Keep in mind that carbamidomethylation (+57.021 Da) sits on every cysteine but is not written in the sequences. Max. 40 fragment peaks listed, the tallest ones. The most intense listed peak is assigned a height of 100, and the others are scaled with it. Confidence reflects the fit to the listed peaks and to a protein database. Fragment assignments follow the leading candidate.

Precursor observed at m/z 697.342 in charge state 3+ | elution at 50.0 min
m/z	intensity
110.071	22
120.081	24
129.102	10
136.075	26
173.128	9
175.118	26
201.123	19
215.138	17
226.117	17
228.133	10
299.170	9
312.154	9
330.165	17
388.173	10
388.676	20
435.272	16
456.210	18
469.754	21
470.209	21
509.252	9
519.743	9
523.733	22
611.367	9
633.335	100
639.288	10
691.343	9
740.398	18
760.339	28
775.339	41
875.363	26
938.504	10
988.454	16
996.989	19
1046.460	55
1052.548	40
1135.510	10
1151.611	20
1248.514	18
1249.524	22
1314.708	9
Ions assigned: 110.071 = imm. H; 120.081 = imm. F; 136.075 = imm. Y; 175.118 = y1; 226.117 = b3; 388.676 = b7 2+; 469.754 = y8 2+; 470.209 = b8 2+; 519.743 = b9 2+; 611.367 = y5; 639.288 = b6; 691.343 = precursor-H2O 3+; 740.398 = y6; 938.504 = y8; 996.989 = y18 2+; 1052.548 = y10; 1151.611 = y11
Likeliest peptide: PGAEFHHYVGGPTETHVVR
Posterior probability: 99%
Modifications: none; Theoretical neutral mass: 2089.0130 Da; From protein: Tripeptidyl-peptidase 1 (TPP1, O14773); Residues: 134-152; Neutral mass: 2089.004 Da; Residues whose order the peaks leave open: G2-A3, E4-H6, P12-T13, T15-V18

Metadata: In terms of species, the sample is from Homo sapiens. Fragmentation was done with HCD.